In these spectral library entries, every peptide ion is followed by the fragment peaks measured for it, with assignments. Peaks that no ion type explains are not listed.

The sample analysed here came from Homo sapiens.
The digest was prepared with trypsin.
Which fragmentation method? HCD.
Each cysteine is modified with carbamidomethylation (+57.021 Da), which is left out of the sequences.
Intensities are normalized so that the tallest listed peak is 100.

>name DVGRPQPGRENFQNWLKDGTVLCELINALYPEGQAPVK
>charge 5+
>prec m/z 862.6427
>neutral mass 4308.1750
|| mass || Int. || assignment ||
|| 102.055 || 11 || imm(E) ||
|| 120.081 || 15 || imm(F) ||
|| 129.102 || 31 || y1-H2O ||
|| 130.086 || 6 || y1-NH3 ||
|| 133.043 || 12 || imm(C(cam)) ||
|| 136.075 || 76 || imm(Y) ||
|| 147.112 || 13 || y1 ||
|| 158.092 || 5 || NA-CO internal ||
|| 159.091 || 12 || imm(W) ||
|| 169.133 || 7 || PV-CO internal ||
|| 186.087 || 9 || NA internal ||
|| 187.107 || 6 || a2 ||
|| 197.128 || 7 || PV internal ||
|| 199.107 || 8 || PE-CO internal ||
|| 227.102 || 11 || PE internal ||
|| 228.133 || 9 || IN internal ||
|| 284.122 || 7 || PEG internal ||
|| 290.080 || 15 || CE internal ||
|| 299.170 || 12 || INA internal ||
|| 343.233 || 27 || y3 ||
|| 403.163 || 17 || LCE internal ||
|| 412.182 || 10 || PEGQ internal ||
|| 413.226 || 30 || y8^2 ||
|| 414.270 || 14 || y4 ||
|| 428.223 || 6 || b4 ||
|| 483.216 || 16 || PEGQA internal ||
|| 494.757 || 6 || y9^2 ||
|| 599.350 || 21 || y6 ||
|| 728.390 || 10 || y7 ||
|| 741.363 || 11 || b13^2 ||
|| 798.386 || 18 || b14^2 ||
|| 825.444 || 100 || y8 ||
|| 836.754 || 5 || b22^3 ||
|| 891.426 || 18 || b15^2 ||
|| 947.966 || 35 || b16^2 ||
|| 970.820 || 6 || b25^3 ||
|| 988.507 || 33 || y9 ||
|| 1012.018 || 8 || b17^2 ||
|| 1101.592 || 12 || y10 ||
|| 1286.669 || 6 || y12 ||
$$$$
Chance of being right: 0.99

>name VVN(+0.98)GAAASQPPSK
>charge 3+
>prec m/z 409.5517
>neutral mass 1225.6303
|| mass || Int. || assignment ||
|| 115.087 || 3 || AA-CO internal ||
|| 129.066 || 4 || GA internal ||
|| 129.103 || 8 || y1-H2O ||
|| 130.087 || 4 || y1-NH3 ||
|| 143.082 || 4 || AA internal ||
|| 145.061 || 3 || N(+0.98)G-CO internal ||
|| 147.113 || 8 || y1 ||
|| 171.150 || 33 || a2 ||
|| 173.056 || 17 || N(+0.98)G internal ||
|| 185.092 || 3 || PS internal ||
|| 195.113 || 3 || PP internal ||
|| 198.088 || 4 || SQ-H2O internal ||
|| 199.144 || 11 || b2 ||
|| 200.103 || 4 || GAA internal ||
|| 216.098 || 12 || SQ internal ||
|| 216.133 || 3 || y2-H2O ||
|| 234.145 || 9 || y2 ||
|| 244.093 || 27 || N(+0.98)GA internal ||
|| 271.140 || 3 || GAAA internal ||
|| 272.123 || 3 || VN(+0.98)G internal ||
|| 282.145 || 3 || PPS internal ||
|| 313.187 || 4 || y3-H2O ||
|| 315.131 || 19 || N(+0.98)GAA internal ||
|| 331.198 || 29 || y3 ||
|| 343.162 || 9 || VN(+0.98)GA internal ||
|| 428.251 || 100 || y4 ||
|| 442.231 || 5 || b5 ||
|| 513.267 || 7 || b6 ||
|| 538.300 || 3 || y5-H2O ||
|| 539.284 || 11 || y5-NH3 ||
|| 556.311 || 3 || y5 ||
|| 584.302 || 3 || b7 ||
|| 626.317 || 3 || y6-NH3 ||
|| 643.342 || 15 || y6 ||
|| 696.366 || 4 || y7-H2O ||
|| 714.379 || 11 || y7 ||
|| 767.404 || 3 || y8-H2O ||
|| 785.415 || 5 || y8 ||
$$$$
Chance of being right: 0.99

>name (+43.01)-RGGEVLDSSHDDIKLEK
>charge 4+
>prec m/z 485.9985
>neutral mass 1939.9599
|| mass || Int. || assignment ||
|| 110.072 || 19 || imm(H) ||
|| 129.103 || 52 || y1-H2O ||
|| 130.087 || 15 || y1-NH3 ||
|| 147.113 || 25 || y1 ||
|| 200.114 || 4 || b1 ||
|| 201.124 || 8 || EV-CO internal ||
|| 225.098 || 4 || SH internal ||
|| 229.119 || 11 || EV internal ||
|| 253.093 || 3 || HD internal ||
|| 258.146 || 13 || y2-H2O ||
|| 276.155 || 11 || y2 ||
|| 314.158 || 8 || b3 ||
|| 415.206 || 11 || a4 ||
|| 426.173 || 13 || b4-NH3 ||
|| 443.201 || 100 || b4 ||
|| 514.274 || 13 || a5 ||
|| 517.336 || 9 || y4 ||
|| 525.242 || 8 || b5-NH3 ||
|| 542.269 || 79 || b5 ||
|| 630.420 || 5 || y5 ||
|| 745.449 || 4 || y6 ||
|| 860.474 || 11 || y7 ||
|| 997.533 || 4 || y8 ||
$$$$
Chance of being right: 0.99